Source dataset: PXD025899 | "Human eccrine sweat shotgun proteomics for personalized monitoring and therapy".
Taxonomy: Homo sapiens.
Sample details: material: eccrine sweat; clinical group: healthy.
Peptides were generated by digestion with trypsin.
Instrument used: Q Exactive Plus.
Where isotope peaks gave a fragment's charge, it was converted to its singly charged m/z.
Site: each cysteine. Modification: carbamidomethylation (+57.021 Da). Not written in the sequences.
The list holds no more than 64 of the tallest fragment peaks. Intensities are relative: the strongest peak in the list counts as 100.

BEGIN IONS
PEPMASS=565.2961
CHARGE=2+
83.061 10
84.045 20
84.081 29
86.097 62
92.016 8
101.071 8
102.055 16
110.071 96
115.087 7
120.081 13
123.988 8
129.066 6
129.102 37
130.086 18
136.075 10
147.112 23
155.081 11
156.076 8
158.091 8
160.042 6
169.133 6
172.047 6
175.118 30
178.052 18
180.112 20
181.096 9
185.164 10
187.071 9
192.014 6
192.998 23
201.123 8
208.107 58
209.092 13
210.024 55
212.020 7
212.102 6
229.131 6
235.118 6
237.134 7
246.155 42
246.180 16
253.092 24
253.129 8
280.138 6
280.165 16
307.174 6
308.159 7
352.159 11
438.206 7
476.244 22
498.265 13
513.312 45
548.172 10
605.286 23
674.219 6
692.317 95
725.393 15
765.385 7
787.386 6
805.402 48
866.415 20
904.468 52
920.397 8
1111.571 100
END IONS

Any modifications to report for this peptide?
Yes, specifically deamidation on Q6.

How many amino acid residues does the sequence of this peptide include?
10 amino acid residues.

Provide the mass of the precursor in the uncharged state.
Using (m/z − 1.00728) × 2, the mass is 1128.578 Da.

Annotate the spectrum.
84.045 E-H2O immonium, 86.097 L/I immonium, 101.071 a1, 102.055 E immonium, 158.091 y1-NH3, 175.118 y1, 208.107 b2-H2O, 209.092 b2-NH3, 229.131 y2-NH3, 246.155 y2, 307.174 b3-H2O, 308.159 b3-NH3, 476.244 y4, 605.286 y5, 692.317 y6, 787.386 y7-H2O, 805.402 y7, 866.415 b8-H2O, 904.468 y8

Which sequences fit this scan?
1. QPVLSQ[+0.9840]TEAR, probability 99%